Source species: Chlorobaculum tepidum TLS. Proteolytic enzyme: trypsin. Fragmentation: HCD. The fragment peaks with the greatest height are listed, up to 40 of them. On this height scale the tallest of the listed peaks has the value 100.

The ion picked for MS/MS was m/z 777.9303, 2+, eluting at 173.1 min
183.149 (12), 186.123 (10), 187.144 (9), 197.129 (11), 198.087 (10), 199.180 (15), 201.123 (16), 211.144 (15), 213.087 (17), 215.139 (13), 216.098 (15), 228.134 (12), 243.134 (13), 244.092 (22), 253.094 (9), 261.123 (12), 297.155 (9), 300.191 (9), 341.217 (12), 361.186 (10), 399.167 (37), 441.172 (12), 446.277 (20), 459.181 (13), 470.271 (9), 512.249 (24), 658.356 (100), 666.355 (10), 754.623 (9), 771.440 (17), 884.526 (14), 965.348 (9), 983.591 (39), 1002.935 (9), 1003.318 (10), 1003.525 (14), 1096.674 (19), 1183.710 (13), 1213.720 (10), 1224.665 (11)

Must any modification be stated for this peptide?
Negative.

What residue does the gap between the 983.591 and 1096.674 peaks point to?
The step is 113.083; leucine or isoleucine (L/I) has residue mass 113.084 and matches it.

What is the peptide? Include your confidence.
DGAQSIVIIPDWLK
Match confidence: near certain

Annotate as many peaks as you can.
y5 = 658.356; y8 = 983.591; int(PDW) = 399.167; int(IPDW) = 512.249; b3 = 244.092; y3 = 446.277; y9 = 1096.674; y6 = 771.440; int(PD) = 213.087; int(SI) = 201.123; int(IP) = 211.144; a3 = 216.098; y7 = 884.526; b5 = 459.181; y10 = 1183.710; int(IP-CO) = 183.149; b5-H2O = 441.172; int(SIV) = 300.191

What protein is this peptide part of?
Lipoprotein signal peptidase (lspA, Q8KBH7), residues 28 to 41.

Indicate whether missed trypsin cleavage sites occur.
Count: 0.

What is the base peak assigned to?
Peak at m/z 658.356, assigned y5: the last 5 residues (PDWLK), charge 1+.

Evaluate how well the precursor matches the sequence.
From the calculated m/z, 777.9299, an error of +0.5 ppm follows.